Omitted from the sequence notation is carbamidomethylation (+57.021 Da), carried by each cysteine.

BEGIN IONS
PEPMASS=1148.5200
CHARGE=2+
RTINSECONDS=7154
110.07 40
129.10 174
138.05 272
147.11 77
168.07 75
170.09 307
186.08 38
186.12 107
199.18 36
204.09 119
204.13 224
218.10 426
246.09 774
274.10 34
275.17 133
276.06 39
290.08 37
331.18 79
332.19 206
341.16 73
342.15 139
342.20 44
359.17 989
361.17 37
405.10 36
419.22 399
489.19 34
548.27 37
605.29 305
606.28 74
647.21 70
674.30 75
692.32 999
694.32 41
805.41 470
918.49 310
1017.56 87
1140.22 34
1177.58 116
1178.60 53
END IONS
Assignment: NMLIDCEN[Deamidated]QCVIISGESGAGK (tentative); else NMLIDCENQCVIISGESGAGK via the M+1 peak (speculative); else NMLIDCENQ[Deamidated]CVIISGESGAGK (speculative)
Taxon: Homo sapiens
Precursor neutral mass: 2295.025 Da
What each peak is, assuming the first: 147.11 y1 +K; 204.13 y2 +G; 275.17 y3 +A; 332.19 y4 +G; 419.22 y5 +S; 548.27 y6 +E; 605.29 y7 +G; 692.32 y8 +S; 805.41 y9 +I; 918.49 y10 +I; 1017.56 y11 +V; 1177.58 y12 +C; 246.09 b2 +NM; 359.17 b3 +L; 129.10 y1-H2O; 186.12 y2-H2O; 674.30 y8-H2O; 341.16 b3-H2O; 342.15 b3-NH3; 218.10 a2; 331.18 a3; 274.10 SGE internal; 276.06 DC internal; 290.08 CE internal; 342.20 LID internal; 405.10 DCE internal

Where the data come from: Organism: Homo sapiens. Recorded for this sample: material: peripheral blood mononuclear cells; treatment: inflammatory stimulation; extract: cytoplasmic protein fraction; method: Q Exactive, shotgun LC-MS/MS. Protease used: trypsin. Method used for fragmentation: HCD.